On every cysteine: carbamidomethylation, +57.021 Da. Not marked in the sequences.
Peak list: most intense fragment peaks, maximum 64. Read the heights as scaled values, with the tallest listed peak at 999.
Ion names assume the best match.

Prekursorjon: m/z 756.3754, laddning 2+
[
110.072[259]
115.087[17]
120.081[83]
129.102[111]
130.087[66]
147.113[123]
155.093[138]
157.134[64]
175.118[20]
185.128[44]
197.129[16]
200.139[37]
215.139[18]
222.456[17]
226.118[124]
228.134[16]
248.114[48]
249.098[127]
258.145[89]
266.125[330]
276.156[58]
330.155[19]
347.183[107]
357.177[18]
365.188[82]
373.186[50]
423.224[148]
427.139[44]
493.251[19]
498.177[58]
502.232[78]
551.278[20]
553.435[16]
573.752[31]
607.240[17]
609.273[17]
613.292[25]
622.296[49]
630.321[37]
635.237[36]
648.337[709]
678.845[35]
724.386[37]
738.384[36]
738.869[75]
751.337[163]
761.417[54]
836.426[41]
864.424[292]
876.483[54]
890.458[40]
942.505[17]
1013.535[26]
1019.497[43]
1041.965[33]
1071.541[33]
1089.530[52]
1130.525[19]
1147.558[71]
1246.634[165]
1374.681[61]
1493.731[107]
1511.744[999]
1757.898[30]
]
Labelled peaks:
110.072: imm. H
120.081: imm. F
129.102: y1-H2O
130.087: y1-NH3
147.113: y1
200.139: int(QV-CO)
226.118: int(PQ)
228.134: int(QV)
248.114: b2-H2O
249.098: b2-NH3
258.145: y2-H2O
266.125: b2
276.156: y2
347.183: b3-H2O
357.177: int(VQE)
365.188: b3
373.186: int(PQF)
423.224: y3
493.251: b4
502.232: int(PQFE)
551.278: y4
622.296: b5
630.321: y5-H2O
648.337: y5
678.845: y11-H2O 2+
751.337: b6
761.417: y6
836.426: a7
864.424: b7
890.458: y7
1019.497: y8
1071.541: b9-H2O
1089.530: b9
1130.525: y9-NH3
1147.558: y9
1246.634: y10
1374.681: y11
1511.744: prec
Peptide call: HQVQEEIPQFEK, 99%
PTMs: none
Chemical formula: C67H102N18O22
Explained intensity: 83%
Bond coverage: 11 of 11
Specificity: one end was not made by the enzyme

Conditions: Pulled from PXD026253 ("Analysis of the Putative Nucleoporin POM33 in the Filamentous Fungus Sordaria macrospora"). The sample material stems from Sordaria macrospora. Experimental condition: material: mycelium; medium: biomalt maize medium (BMM), liquid; time: 3 days growth; extract: anti-TagRFP-T pulldown, in-gel tryptic digest. Enzymatic digestion was performed using trypsin. The spectra were recorded on Q Exactive HF. Charge deconvolution was applied to those fragments whose charge was readable.